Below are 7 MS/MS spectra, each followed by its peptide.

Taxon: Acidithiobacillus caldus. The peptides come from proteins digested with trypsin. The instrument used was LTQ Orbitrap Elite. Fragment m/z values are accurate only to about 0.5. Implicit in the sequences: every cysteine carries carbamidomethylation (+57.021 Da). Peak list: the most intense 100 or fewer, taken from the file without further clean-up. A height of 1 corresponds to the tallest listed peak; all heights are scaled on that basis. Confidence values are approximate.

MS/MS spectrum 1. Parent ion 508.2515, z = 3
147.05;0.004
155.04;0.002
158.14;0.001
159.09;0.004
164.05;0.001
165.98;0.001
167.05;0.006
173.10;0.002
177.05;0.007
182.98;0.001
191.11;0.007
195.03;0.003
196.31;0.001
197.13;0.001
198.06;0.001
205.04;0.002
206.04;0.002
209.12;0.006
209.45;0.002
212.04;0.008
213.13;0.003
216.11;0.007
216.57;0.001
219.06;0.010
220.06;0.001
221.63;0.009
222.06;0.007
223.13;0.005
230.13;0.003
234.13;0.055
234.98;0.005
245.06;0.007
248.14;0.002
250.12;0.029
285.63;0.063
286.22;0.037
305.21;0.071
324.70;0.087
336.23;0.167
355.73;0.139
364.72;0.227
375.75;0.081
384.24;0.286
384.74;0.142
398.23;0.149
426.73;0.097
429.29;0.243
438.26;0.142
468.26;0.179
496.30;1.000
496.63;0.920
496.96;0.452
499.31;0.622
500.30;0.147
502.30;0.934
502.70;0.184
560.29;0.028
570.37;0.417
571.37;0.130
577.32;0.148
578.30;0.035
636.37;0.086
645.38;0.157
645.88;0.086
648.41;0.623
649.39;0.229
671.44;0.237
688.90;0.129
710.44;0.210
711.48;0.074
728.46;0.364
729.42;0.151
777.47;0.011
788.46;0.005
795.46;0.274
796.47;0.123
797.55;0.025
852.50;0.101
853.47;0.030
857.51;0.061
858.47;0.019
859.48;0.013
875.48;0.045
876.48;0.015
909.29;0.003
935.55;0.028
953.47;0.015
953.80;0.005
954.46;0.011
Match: QRYEAFGTAGHASK
Match confidence: 99%
What each peak is:
y2: 234.13
y5 2+: 250.12
y6 2+: 285.63
y3: 305.21
b5 2+: 324.70
y7 2+: 336.23
y8-H2O 2+: 355.73
y8 2+: 364.72
b6 2+: 398.23
b7 2+: 426.73
y9-H2O 2+: 429.29
y9 2+: 438.26
b8-H2O 2+: 468.26
y5: 499.31
y5 M+1: 500.30
precursor-H2O 3+: 502.30
b4-NH3: 560.29
y6: 570.37
y6 M+1: 571.37
b4: 577.32
b4 M+1: 578.30
b12-H2O 2+: 636.37
b12 2+: 645.38
b5: 648.41
b5 M+1: 649.39
y7: 671.44
b13 2+ or y13-H2O 2+: 688.90
y8-H2O: 710.44
y8-H2O M+1: 711.48
y8: 728.46
y8 M+1: 729.42
b6: 795.46
b6 M+1: 796.47
b7: 852.50
b7 M+1: 853.47
y9-H2O: 857.51
y9-H2O M+1: 858.47
y9: 875.48
y9 M+1: 876.48
b8-H2O: 935.55

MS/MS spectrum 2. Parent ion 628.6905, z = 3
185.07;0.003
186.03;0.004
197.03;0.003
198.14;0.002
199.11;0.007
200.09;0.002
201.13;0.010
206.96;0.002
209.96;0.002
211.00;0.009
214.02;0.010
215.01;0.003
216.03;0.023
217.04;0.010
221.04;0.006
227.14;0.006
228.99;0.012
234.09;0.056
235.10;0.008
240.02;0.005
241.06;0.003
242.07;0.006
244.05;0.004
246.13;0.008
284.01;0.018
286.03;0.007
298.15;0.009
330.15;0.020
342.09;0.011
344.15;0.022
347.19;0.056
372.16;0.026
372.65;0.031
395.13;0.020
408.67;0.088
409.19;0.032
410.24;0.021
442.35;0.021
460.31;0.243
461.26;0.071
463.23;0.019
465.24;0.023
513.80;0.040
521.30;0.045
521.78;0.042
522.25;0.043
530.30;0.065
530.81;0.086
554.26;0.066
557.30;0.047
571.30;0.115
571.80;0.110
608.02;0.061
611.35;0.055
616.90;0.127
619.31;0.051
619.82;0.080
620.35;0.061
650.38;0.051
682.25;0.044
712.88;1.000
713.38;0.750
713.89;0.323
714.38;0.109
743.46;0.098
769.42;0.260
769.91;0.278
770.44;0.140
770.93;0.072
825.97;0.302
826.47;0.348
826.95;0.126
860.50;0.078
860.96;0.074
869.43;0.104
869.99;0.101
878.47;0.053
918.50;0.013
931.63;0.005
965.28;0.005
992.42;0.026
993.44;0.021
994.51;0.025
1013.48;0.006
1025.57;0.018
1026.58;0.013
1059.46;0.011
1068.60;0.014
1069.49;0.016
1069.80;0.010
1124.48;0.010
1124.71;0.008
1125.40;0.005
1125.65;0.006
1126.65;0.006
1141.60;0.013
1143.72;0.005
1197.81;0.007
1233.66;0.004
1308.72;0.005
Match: SGTRREELLVPADILSK
Match confidence: 99%
What each peak is:
y2: 234.09
b6 2+: 344.15
y3: 347.19
y7 2+: 372.16
b7 2+: 408.67
y4-H2O: 442.35
y4: 460.31
y4 M+1: 461.26
b8 2+: 465.24
b9 2+: 521.78
a5: 530.30
y5-H2O: 557.30
b10 2+: 571.30
b11 2+: 619.82
b13 2+: 712.88
y7: 743.46
b14 2+: 769.91
b15 2+: 825.97
b16-H2O 2+: 860.50
b16 2+: 869.43

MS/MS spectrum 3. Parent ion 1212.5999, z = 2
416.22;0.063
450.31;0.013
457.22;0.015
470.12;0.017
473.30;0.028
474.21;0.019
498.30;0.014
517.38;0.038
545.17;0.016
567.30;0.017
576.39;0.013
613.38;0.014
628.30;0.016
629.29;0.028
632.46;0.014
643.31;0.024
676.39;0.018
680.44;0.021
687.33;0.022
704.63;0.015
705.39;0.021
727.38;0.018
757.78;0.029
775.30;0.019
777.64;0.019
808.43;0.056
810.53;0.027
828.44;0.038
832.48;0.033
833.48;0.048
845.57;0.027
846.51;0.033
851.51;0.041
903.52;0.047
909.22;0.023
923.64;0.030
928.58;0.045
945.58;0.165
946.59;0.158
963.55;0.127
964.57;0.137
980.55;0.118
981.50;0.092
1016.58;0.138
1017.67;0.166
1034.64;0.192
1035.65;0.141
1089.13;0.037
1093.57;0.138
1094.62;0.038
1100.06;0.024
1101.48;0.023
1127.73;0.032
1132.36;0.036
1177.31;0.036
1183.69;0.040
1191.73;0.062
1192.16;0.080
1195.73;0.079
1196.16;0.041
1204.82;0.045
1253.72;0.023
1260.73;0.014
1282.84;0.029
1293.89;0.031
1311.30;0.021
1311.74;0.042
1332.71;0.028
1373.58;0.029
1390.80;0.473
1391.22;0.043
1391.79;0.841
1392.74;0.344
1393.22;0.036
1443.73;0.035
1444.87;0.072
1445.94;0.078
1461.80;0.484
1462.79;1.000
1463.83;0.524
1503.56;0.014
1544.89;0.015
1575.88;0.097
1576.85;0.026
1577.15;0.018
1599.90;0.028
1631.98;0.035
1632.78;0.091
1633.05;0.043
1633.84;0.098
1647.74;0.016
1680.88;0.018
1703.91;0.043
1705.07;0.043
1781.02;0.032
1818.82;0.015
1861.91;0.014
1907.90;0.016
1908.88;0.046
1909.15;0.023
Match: TFVTGTDAGIAPSLLGDYQTPDGK
Match confidence: 99%
What each peak is:
y4: 416.22
y5: 517.38
b7-NH3: 705.39
y7: 808.43
b9-H2O: 832.48
b9-NH3: 833.48
y8: 923.64
b10-H2O: 945.58
b10: 963.55
y9: 980.55
y9 M+1: 981.50
b11-H2O: 1016.58
b11-NH3: 1017.67
b11: 1034.64
b11 M+1: 1035.65
y10: 1093.57
y10 M+1: 1094.62
y13: 1390.80
y14-H2O: 1443.73
b15: 1444.87
b15 M+1: 1445.94
y14: 1461.80
b17-NH3: 1599.90
y16: 1631.98

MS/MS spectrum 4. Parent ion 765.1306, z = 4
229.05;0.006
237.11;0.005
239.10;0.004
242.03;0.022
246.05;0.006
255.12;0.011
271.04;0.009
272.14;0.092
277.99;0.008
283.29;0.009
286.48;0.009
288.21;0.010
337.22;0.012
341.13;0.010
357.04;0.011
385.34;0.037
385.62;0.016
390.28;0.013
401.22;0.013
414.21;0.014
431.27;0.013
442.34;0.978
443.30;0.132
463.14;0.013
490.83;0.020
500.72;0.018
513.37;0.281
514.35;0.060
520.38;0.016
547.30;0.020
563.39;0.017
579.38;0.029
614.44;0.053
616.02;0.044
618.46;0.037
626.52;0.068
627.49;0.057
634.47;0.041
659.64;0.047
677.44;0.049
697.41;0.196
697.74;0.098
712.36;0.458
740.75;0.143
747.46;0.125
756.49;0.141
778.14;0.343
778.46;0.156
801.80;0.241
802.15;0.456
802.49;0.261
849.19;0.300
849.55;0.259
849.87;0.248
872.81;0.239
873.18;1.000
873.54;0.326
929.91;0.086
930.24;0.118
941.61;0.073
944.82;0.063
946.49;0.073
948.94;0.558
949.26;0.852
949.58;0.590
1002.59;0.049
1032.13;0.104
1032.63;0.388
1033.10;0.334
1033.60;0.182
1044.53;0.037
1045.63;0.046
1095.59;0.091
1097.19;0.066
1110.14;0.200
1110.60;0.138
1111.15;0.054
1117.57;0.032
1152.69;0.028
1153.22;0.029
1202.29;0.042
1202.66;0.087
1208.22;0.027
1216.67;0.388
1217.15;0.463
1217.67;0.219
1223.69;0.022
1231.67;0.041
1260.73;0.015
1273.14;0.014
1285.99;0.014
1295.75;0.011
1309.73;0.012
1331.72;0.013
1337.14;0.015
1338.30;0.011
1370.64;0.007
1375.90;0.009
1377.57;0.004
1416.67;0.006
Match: GGVPMATPVFDGASEEEIRDMLELAGLPR
Match confidence: 90%
What each peak is:
y2: 272.14
y3: 385.34
y4 or b5: 442.34
y5 or b6: 513.37
b7: 614.44
y6: 626.52
y23 3+: 849.19
y24 3+: 873.18
y16 2+: 929.91
y26 3+: 949.26
b21 2+: 1095.59
b23 2+: 1216.67

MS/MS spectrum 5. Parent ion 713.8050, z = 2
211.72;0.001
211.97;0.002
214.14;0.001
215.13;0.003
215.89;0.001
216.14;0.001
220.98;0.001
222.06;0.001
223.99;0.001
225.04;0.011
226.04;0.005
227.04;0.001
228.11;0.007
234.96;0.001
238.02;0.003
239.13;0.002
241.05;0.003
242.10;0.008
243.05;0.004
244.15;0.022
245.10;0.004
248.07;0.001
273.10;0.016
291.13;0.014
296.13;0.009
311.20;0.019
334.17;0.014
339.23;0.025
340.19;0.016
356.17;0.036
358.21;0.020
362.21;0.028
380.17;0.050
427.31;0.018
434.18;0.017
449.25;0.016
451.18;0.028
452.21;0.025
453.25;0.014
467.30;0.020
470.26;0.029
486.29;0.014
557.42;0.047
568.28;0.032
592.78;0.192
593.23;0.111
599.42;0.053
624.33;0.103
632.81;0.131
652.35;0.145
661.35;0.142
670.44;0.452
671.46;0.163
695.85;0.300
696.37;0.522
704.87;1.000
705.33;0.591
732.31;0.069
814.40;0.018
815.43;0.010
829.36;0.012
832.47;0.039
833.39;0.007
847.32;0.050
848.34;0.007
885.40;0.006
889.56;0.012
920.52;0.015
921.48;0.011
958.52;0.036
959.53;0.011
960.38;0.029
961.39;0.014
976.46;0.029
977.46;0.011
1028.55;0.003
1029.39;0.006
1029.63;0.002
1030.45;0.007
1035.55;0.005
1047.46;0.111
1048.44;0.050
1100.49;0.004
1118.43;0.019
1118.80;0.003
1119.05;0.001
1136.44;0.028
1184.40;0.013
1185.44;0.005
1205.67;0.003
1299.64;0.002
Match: EIHSLDHGSCQGS
Match confidence: 99%
What each peak is:
b3-H2O: 362.21
b3: 380.17
y4: 451.18
y11 2+: 592.78
b11 2+: 632.81
b12-H2O 2+: 652.35
b12 2+: 661.35
precursor-H2O 2+: 704.87
y7: 732.31
b7: 832.47
b7 M+1: 833.39
y8: 847.32
y8 M+1: 848.34
b9-H2O: 958.52
b9-H2O M+1: 959.53
y9: 960.38
y9 M+1: 961.39
b9: 976.46
b9 M+1: 977.46
y10: 1047.46
y10 M+1: 1048.44
b10: 1136.44

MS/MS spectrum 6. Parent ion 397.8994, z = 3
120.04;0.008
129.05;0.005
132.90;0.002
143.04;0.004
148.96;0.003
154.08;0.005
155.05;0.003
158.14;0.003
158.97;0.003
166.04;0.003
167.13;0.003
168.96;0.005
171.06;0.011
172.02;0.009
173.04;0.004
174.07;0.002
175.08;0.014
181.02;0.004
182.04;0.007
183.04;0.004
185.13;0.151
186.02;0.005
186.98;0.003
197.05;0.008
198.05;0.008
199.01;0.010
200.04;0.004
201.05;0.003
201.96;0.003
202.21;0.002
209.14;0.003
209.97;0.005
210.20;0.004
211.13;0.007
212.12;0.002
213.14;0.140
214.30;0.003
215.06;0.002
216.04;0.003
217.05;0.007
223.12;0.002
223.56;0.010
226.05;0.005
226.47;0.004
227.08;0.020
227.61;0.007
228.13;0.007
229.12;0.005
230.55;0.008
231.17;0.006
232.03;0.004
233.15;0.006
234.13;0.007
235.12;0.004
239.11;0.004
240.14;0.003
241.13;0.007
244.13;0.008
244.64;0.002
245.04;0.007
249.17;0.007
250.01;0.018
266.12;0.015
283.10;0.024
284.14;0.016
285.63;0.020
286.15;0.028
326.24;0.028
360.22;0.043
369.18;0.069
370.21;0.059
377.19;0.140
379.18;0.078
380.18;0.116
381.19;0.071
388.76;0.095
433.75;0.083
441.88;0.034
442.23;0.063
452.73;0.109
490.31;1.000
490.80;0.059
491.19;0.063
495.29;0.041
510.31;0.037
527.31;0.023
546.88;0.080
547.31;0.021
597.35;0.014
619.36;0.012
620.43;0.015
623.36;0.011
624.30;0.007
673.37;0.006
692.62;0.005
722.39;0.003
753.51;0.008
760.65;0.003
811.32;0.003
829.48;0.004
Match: VLLLPENHTR
Match confidence: 99%
What each peak is:
a2: 185.13
b2: 213.14
b3: 326.24
y6 2+: 377.19
y7 2+: 433.75
y8 2+: 490.31
y4-NH3: 510.31
y4: 527.31
y9 2+: 546.88

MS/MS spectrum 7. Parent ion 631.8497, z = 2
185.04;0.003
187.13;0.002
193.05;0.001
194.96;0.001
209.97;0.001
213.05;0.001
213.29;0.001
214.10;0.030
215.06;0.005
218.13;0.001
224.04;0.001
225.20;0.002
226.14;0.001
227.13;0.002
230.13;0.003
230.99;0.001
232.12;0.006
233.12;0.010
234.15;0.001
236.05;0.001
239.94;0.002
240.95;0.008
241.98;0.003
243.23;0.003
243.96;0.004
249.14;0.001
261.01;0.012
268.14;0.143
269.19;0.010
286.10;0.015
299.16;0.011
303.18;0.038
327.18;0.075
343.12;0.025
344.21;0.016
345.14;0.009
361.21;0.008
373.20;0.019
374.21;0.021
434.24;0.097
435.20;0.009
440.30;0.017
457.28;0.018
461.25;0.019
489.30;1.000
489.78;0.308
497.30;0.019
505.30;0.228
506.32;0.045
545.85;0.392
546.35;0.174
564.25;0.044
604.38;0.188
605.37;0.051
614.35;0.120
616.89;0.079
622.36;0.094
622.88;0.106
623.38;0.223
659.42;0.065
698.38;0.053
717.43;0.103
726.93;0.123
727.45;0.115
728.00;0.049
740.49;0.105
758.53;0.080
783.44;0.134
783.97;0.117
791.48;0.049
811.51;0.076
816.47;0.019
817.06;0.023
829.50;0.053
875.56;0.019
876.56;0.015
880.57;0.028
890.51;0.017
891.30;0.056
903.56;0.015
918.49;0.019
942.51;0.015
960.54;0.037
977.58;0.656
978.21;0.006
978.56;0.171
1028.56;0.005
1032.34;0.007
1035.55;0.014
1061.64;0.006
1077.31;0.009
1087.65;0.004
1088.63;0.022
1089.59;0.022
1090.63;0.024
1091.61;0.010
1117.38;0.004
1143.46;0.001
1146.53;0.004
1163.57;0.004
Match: ATLPYIVAMQR
Match confidence: 99%
What each peak is:
b3-H2O: 268.14
y2: 303.18
y3: 434.24
y3 M+1: 435.20
y8 2+: 489.30
y4: 505.30
y4 M+1: 506.32
y9 2+: 545.85
b5: 546.35
y5: 604.38
y5 M+1: 605.37
precursor-H2O 2+: 622.88
b6: 659.42
y6: 717.43
b7-H2O: 740.49
b7: 758.53
b8-H2O: 811.51
b8: 829.50
y7: 880.57
y8: 977.58
b10: 1088.63
y9: 1090.63
y9 M+1: 1091.61